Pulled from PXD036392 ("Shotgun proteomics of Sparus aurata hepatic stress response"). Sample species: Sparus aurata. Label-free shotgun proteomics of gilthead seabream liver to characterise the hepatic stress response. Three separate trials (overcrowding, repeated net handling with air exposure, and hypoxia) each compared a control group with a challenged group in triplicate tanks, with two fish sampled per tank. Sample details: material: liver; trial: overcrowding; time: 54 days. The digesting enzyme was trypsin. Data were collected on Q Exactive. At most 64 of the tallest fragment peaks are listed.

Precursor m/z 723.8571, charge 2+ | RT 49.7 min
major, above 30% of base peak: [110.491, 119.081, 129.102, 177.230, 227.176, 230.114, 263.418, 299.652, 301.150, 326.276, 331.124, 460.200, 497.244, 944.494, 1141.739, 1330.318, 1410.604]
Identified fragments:
944.494 → y9+
230.114 → b2+
129.102 → y1-H2O+
331.124 → internal-SDQ
301.150 → b3+
ID: TQASDPLSDQLGSK [0.60]
Neutral mass: 1445.700 Da